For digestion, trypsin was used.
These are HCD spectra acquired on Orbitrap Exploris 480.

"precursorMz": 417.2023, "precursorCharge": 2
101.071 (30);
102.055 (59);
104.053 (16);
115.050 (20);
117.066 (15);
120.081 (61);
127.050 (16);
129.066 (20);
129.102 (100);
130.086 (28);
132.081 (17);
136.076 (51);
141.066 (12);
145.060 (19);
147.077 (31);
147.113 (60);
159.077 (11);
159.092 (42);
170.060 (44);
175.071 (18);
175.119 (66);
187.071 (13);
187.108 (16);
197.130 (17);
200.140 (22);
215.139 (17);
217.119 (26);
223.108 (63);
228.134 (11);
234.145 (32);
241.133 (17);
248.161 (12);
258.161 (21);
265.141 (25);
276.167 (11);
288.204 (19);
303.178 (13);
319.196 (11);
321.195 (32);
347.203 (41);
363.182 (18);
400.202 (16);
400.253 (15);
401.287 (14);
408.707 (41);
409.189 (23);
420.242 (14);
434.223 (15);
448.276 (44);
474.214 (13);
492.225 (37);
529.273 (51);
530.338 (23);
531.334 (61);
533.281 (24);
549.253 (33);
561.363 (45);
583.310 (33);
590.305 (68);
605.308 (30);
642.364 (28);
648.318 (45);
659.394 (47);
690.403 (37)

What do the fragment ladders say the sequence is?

Given a precursor m/z of 417.2023 and a charge of 2+, the neutral mass equals 832.390 Da.

Start at 19.018 (water plus a proton) and follow the y series from the C-terminus:
y1 175.119: +156.101 = R
y2 276.167: +101.048 = T
y3 347.203: +71.036 = A
y4 533.281: +186.078 = W
y5 590.305: +57.024 = G
The whole peptide (MH+) lies 243.09 above the last y ion, matching a gap, perhaps D + Q, or E + N, or G + W

Sequence with mass gaps: (243.09 Da)GWATR.

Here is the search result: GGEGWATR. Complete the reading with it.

The gap of 243.09 is GGE, calculated 243.086.
Its calculated mass is 832.383 Da, and the precursor gives 832.390.

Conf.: 90%
Ions assigned: imm(E) = 102.055, b2 = 115.050, imm(W) = 159.092, y1 = 175.119, y2 = 276.167, y3 = 347.203, y4 = 533.281, y5 = 590.305